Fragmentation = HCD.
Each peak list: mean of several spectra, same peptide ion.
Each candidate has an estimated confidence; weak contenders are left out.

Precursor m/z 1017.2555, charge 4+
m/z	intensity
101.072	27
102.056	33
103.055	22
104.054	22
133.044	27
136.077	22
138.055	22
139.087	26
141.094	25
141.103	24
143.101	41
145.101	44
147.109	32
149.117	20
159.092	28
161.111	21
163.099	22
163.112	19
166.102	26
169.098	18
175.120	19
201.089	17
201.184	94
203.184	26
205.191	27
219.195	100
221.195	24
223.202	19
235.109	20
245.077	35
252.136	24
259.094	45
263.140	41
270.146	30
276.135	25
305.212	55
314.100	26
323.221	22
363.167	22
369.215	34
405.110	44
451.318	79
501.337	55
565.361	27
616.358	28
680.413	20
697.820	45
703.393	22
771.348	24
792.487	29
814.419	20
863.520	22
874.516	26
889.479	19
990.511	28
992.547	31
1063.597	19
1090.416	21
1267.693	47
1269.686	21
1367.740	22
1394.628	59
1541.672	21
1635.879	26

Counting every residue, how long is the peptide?
Its length is 31 residues.

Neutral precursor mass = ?
By the relation M = (m/z − 1.00728) × 4, M is 4064.993 Da.

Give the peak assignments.
451.318 -> y1, 565.361 -> y2, 792.487 -> y4, 863.520 -> y5, 992.547 -> y6, 1063.597 -> y7, 1267.693 -> y9, 1635.879 -> y13, 501.337 -> b2, 616.358 -> b3, 703.393 -> b4, 889.479 -> b5, 990.511 -> b6, 1394.628 -> b9, 1541.672 -> b10, 252.136 -> PTA-18 internal, 270.146 -> PTA internal, 276.135 -> GFA internal, 363.167 -> SFQ internal, 369.215 -> PTAV internal, 405.110 -> C(+57.02)ED internal, 101.072 -> imm. Q, 102.056 -> imm. E, 133.044 -> imm. C(cam), 159.092 -> imm. W, 305.212 -> tag ion

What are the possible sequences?
(+304.21)-PVN(+0.98)SWTC(+57.02)EDFLAVDESFQPTAVGFAEALNNK(+304.21) (0.99)

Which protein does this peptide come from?
Acid stress chaperone HdeA (hdeA, P0AES9), residues 33 to 63.

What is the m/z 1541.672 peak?
The m/z 1541.672 peak is b10, meaning the first 10 residues (PVNSWTCEDF), charge 1+.

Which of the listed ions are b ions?
b2, b3, b4, b5, b6, b9 and b10.